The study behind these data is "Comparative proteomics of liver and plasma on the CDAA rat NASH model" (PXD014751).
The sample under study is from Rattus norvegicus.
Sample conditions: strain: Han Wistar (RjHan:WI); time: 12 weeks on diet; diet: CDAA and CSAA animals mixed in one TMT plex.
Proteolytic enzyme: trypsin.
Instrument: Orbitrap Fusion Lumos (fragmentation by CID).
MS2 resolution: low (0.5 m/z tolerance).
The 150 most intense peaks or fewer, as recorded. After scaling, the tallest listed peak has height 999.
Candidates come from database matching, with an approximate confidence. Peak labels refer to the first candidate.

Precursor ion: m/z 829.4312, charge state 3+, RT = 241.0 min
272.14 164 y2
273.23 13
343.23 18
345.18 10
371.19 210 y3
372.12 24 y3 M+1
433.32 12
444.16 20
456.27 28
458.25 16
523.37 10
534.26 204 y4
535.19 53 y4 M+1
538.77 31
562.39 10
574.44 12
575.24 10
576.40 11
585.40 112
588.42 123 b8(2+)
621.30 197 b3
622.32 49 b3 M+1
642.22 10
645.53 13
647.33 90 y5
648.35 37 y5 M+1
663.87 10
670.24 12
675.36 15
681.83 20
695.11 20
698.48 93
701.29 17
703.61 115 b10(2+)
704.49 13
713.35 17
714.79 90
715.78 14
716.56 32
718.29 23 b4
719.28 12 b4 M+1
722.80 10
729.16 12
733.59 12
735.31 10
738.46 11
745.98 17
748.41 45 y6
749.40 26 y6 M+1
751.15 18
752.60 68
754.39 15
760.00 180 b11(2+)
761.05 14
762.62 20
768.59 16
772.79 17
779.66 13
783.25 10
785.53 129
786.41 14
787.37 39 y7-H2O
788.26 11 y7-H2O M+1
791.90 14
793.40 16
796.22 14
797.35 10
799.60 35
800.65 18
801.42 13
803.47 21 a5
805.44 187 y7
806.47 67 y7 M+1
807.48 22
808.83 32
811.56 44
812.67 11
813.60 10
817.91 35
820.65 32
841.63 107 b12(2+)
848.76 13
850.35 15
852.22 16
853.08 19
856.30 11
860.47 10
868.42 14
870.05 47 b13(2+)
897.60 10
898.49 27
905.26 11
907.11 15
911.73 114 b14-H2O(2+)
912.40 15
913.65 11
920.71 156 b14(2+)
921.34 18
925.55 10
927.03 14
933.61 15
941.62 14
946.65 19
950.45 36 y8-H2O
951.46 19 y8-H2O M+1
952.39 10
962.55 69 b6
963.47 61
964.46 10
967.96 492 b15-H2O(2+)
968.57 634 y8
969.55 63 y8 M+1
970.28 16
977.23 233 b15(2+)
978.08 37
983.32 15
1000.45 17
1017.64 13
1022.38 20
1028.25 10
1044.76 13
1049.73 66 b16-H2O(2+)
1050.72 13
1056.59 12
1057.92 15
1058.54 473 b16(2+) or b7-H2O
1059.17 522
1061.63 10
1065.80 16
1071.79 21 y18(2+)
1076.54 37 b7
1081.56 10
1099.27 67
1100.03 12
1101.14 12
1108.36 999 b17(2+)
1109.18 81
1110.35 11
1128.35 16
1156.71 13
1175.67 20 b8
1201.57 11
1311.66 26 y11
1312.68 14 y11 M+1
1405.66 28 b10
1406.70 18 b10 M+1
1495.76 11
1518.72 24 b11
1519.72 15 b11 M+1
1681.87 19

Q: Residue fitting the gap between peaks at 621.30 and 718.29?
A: The peaks are 96.99 apart, matching proline (P) with residue mass 97.05.

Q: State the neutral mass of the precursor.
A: 2485.272 Da. Working: subtract the proton mass 1.00728 from the m/z, then multiply by 3.

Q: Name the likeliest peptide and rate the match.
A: (tmt)-DLYPLMNVDDLYGTLYVPR [99%]